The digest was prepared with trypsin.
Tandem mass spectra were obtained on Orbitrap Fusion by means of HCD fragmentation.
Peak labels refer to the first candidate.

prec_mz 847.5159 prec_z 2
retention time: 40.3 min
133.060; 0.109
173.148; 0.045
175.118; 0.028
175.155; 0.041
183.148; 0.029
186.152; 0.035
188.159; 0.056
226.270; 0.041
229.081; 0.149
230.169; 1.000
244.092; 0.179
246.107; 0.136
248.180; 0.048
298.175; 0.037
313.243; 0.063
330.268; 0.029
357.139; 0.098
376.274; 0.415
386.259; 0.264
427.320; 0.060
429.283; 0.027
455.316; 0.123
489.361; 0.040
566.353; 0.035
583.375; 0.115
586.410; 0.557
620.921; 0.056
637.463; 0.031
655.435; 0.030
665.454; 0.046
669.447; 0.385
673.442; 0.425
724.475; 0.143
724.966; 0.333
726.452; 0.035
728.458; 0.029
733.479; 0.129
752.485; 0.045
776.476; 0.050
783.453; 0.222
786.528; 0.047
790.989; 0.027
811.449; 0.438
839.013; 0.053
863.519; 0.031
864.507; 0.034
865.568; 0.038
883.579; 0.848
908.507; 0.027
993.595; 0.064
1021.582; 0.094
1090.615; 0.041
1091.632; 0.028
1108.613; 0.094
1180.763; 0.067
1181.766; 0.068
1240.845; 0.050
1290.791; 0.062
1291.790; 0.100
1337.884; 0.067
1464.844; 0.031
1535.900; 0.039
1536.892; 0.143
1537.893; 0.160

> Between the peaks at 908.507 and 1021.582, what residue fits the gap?
The spacing of 113.075 matches leucine or isoleucine (L/I), whose residue mass is 113.084.

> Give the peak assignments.
229.081 [b2]; 230.169 [cleaved tag]; 244.092 [internal-DQ]; 298.175 [internal-PIS]; 357.139 [b3]; 376.274 [y1]; 427.320 [internal-PK(tmt)-CO]; 455.316 [internal-PK(tmt)]; 489.361 [y2]; 583.375 [internal-QPK(tmt)]; 586.410 [y3]; 620.921 [y7^2+]; 655.435 [y4-H2O]; 665.454 [internal-PK(tmt)PI]; 669.447 [y8^2+]; 673.442 [y4]; 724.475 [y9-H2O^2+]; 724.966 [y9-NH3^2+]; 733.479 [y9^2+]; 752.485 [internal-PK(tmt)PIS]; 783.453 [a5]; 786.528 [y5]; 790.989 [y10^2+]; 811.449 [b5]; 865.568 [y6-H2O]; 883.579 [y6]; 908.507 [b6]; 993.595 [a7]; 1021.582 [b7]; 1090.615 [b8-H2O]; 1108.613 [b8]; 1240.845 [y7]; 1337.884 [y8]

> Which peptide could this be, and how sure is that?
(ac)-ADQPK(tmt)PISPLK(tmt)
P(correct): 99%

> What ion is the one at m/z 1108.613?
You are looking at b8 at m/z 1108.613, which corresponds to the first 8 residues (ADQPKPIS), charge 1+.

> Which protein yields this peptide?
Mitochondrial carnitine/acylcarnitine carrier protein (SLC25A20, O43772), residues 2 to 12.

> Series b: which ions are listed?
b2, b3, b5, b6, b7 and b8.

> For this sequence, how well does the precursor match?
m/z calculated: 847.5163. Resulting error: -0.4 ppm.